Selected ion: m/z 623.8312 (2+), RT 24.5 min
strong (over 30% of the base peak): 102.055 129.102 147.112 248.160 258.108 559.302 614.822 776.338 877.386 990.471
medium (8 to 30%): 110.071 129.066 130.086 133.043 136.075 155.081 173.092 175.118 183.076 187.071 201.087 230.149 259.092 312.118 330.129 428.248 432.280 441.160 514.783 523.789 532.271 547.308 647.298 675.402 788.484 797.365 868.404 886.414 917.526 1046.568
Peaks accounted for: 147.112 is y1 +K; 248.160 is y2 +T; 432.280 is y4 +AI; 547.308 is y5 +D; 675.402 is y6 +K; 788.484 is y7 +L; 917.526 is y8 +E; 1046.568 is y9 +E; 523.789 is y9^2; 559.302 is y10^2 +A; 201.087 is b2 +EA; 330.129 is b3 +E; 886.414 is b8; 129.102 is y1-18; 130.086 is y1-17; 230.149 is y2-18; 514.783 is y9-18^2; 183.076 is b2-18; 312.118 is b3-18; 441.160 is b4-18; 797.365 is b7-18; 868.404 is b8-18; 102.055 is a1; 173.092 is a2; 614.822 is precursor-18^2; 187.071 is int. DA; 259.092 is int. EE; 428.248 is int. LKDA
Possible identities:
- EAEELKDAITK, 0.99
Modifications: none
Chemical formula: C53H91N13O21
Calculated monoisotopic mass: 1245.6452 Da
Precursor mass error: +2.1 ppm
Bonds covered: 10 of 10
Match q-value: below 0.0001
Precursor neutral mass: 1245.648 Da
Residues whose order the peaks leave open: none

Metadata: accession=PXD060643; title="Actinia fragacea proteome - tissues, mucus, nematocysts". Species: Actinia fragacea. Sample details: material: nematocysts; extract: SDT buffer protein extract, trypsin digest. The enzyme used for digestion was trypsin. Instrument used: Q Exactive HF.